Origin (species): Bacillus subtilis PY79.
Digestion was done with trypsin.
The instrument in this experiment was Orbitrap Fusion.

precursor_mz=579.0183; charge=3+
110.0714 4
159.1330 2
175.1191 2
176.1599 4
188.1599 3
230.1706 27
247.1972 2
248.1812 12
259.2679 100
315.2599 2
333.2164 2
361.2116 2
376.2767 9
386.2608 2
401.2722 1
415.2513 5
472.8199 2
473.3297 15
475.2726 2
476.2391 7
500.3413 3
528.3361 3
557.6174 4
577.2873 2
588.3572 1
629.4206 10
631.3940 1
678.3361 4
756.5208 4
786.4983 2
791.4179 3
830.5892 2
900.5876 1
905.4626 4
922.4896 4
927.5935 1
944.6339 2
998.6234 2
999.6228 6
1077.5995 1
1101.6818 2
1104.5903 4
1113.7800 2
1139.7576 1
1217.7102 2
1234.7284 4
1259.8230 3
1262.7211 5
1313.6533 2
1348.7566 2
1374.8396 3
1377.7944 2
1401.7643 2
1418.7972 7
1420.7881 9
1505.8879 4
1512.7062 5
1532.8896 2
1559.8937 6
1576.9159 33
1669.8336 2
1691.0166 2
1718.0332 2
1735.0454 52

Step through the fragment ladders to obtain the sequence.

At charge 3+, a precursor m/z of 579.0183 gives a neutral mass of 1734.033 Da.

y series from the C-terminal end, starting value H2O + H+ (19.018):
y1 376.2767: +357.2589 = K(+229.16)
y2 473.3297: +97.0530 = P
y3 830.5892: +357.2595 = K(+229.16)
y4 944.6339: +114.0447 = N
y? 1259.8230: +315.1891 = residues not identified by this step
y? 1374.8396: +115.0166 = D
Intact peptide (MH+) less the final y ion: 360.20 = M with the terminal +229.16

Start at 1.007 (a proton) and follow the b series from the N-terminus:
b1 361.2116: +360.2043 = M with the terminal +229.16
b2 476.2391: +115.0275 = D
b3 577.2873: +101.0482 = T
b4 678.3361: +101.0488 = T
b5 791.4179: +113.0818 = L/I
b6 905.4626: +114.0447 = N
b7 1262.7211: +357.2585 = K(+229.16)
MH+ less water exceeds the last b ion by 454.31, corresponding to a mass that would fit K(+229.16) + P

The assignment is (+229.16)-MDTTINK(+229.16)PK(+229.16), and calculation gives its mass as 1734.032 Da. The mass differences alone cannot distinguish L from I.

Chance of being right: 99%
Fragment matches: y1 376.2767, y2 473.3297, y3 830.5892, y4 944.6339, y4++ 472.8199, y7 1259.8230, y8 1374.8396, b1 361.2116, b2 476.2391, b3 577.2873, b4 678.3361, b5 791.4179, b6 905.4626, b7 1262.7211, a1 333.2164, a7 1234.7284, p 1735.0454, intact tag 230.1706